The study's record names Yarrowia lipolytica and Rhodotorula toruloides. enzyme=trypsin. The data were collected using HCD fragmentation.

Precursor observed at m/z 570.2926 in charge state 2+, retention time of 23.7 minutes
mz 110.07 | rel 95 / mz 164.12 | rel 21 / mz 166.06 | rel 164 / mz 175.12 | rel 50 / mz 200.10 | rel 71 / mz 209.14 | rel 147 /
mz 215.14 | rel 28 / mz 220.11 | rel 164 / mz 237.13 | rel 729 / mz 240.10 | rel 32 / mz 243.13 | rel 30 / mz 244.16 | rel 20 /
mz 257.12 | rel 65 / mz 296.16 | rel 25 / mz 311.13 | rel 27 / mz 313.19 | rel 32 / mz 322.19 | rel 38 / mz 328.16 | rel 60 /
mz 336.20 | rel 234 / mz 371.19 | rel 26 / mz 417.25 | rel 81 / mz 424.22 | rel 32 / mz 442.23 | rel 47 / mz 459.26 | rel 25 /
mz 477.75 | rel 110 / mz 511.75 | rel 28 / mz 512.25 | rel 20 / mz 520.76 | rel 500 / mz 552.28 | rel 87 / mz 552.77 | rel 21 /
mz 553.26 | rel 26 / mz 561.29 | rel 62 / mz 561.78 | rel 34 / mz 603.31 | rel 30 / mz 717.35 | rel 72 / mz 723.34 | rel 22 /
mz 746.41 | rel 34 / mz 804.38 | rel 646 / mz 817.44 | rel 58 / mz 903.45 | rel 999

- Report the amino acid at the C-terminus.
  R, that is, arginine.

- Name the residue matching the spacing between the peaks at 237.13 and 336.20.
  The spacing comes out at 99.07. That corresponds to valine (V), residue mass 99.07.

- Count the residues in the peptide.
  Length: 10 residues.

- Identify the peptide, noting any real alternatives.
  1. VHVSNADLQ[Deamidated]R [98%]

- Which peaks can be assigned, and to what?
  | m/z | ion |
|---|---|
| 175.12 | y1 |
| 417.25 | y3 |
| 603.31 | y5 |
| 717.35 | y6 |
| 804.38 | y7 |
| 903.45 | y8 |
| 520.76 | y9++ |
| 237.13 | b2 |
| 336.20 | b3 |
| 723.34 | b7 |
| 511.75 | y9-H2O++ |
| 512.25 | y9-NH3++ |
| 209.14 | a2 |
| 561.29 | prec-H2O++ |
| 561.78 | prec-NH3++ |
| 215.14 | int(LQ[Deamidated]-CO) |
| 243.13 | int(LQ[Deamidated]) |
| 110.07 | imm(H) |